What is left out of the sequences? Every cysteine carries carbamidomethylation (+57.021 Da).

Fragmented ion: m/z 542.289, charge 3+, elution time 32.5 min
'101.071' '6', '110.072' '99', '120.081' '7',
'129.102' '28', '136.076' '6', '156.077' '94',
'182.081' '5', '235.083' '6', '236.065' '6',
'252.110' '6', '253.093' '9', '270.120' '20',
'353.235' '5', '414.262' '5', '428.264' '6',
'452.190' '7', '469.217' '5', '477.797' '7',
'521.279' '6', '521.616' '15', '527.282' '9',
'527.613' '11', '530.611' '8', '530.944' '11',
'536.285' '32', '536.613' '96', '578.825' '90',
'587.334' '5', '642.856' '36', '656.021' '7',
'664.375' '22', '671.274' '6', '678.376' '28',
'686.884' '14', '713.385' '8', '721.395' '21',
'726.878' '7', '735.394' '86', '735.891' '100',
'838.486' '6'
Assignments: 156.077 (y1 +H), 270.120 (y2 +N), 469.217 (y4 +QA), 671.274 (y6 +SD), 428.264 (b7++), 477.797 (b8++ +V), 578.825 (b10++ +SD), 642.856 (b11++ +Q), 678.376 (b12++ +A), 735.394 (b13++ +N), 252.110 (y2-H2O), 253.093 (y2-NH3), 452.190 (y4-NH3), 838.486 (b7-NH3), 726.878 (b13-NH3++), 536.285 (parent-H2O+++), 536.613 (parent-NH3+++), 101.071 (Q immonium), 110.072 (H immonium), 735.891 (b13++ isotope)
Candidate: RSRITQLVSDQANH (confidence 0.90)
PTMs: none; Calculated mass: 1623.8441 Da; Matched intensity: 78%; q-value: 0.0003; Protein's organism: Homo sapiens; Neutral mass: 1623.845 Da; Residues whose order the peaks leave open: R1-L7, S9-D10

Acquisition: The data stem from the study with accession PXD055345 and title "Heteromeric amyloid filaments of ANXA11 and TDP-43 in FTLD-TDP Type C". The sample material stems from Homo sapiens. Conditions of this sample: material: prefrontal cortex, sarkosyl-insoluble filament extract; clinical group: FTLD-TDP type C; extract: sarkosyl-insoluble, chymotrypsin digest; fraction: 3. enzyme=chymotrypsin. The mass spectrometer used was Q Exactive Plus, with HCD as the fragmentation method.